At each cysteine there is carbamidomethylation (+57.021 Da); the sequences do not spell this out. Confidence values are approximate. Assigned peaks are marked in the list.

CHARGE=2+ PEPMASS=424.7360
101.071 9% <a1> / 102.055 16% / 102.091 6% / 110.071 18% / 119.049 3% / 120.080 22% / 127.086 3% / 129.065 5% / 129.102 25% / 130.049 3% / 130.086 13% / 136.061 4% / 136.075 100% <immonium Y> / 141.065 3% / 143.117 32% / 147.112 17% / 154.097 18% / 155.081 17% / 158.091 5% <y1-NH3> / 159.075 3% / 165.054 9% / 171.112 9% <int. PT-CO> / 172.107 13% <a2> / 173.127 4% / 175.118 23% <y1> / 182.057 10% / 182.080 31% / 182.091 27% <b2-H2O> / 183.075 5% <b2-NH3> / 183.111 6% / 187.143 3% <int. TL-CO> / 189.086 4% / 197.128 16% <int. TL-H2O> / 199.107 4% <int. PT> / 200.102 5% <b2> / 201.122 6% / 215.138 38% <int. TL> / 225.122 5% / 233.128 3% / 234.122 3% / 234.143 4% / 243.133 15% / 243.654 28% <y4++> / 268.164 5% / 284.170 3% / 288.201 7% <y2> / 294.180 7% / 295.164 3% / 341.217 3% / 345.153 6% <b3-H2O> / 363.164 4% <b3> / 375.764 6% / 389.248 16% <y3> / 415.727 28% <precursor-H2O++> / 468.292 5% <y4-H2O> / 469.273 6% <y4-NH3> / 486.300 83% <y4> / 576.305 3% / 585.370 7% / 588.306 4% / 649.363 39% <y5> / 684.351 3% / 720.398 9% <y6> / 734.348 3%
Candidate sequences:
- QAYPTLR (confidence 99%)
Mods: none
Elemental formula: C38H61N11O11
Theoretical neutral mass: 847.4552 Da
Precursor error: +2.6 ppm
Intensity explained: 58%
Bond coverage: 6 of 6
Protein: Amine oxidase (LOC116296883, A0A6P8HWT9)
Position in protein: 193-199
Observed mass: 847.457 Da
Residues whose order the peaks leave open: none

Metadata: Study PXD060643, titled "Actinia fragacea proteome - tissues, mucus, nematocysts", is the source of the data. Organism: Actinia fragacea. The sample: extract: SDT buffer protein extract, trypsin digest. Cleavage enzyme: trypsin. MS/MS acquired on Q Exactive HF.